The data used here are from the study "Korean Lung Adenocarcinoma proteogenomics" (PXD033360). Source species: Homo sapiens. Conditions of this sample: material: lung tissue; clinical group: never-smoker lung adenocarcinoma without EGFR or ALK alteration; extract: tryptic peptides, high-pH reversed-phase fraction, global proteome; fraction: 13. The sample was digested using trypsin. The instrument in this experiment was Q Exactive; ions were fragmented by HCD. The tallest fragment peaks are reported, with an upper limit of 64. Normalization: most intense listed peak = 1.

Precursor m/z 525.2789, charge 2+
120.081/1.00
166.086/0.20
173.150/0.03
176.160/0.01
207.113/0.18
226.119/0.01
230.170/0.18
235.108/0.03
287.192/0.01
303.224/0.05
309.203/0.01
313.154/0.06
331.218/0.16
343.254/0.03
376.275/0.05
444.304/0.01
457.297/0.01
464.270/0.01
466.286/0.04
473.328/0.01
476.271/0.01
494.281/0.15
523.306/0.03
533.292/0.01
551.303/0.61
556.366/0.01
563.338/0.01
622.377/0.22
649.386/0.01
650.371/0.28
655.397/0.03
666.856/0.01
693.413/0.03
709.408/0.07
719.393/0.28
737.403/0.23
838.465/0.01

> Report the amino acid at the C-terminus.
F, that is, phenylalanine.

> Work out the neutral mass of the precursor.
That works out to 1048.543 Da: (m/z − 1.00728) × 2.

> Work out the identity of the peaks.
y(1)+ +F = 166.086 | y(2)+ +F = 313.154 | b(1)+ +(tmt)-T = 331.218 | b(2)+ +Y = 494.281 | b(3)+ +G = 551.303 | b(4)+ +V = 650.371 | b(5)+ +S = 737.403 | b(2)-H2O+ = 476.271 | b(3)-H2O+ = 533.292 | b(5)-H2O+ = 719.393 | a(1)+ = 303.224 | a(2)+ = 466.286 | a(3)+ = 523.306 | a(4)+ = 622.377 | a(5)+ = 709.408 | int(SF-CO) = 207.113 | int(SF) = 235.108 | Imm-F = 120.081 | intact tag = 230.170

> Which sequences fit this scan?
(tmt)-TYGVSFF (confidence 99%)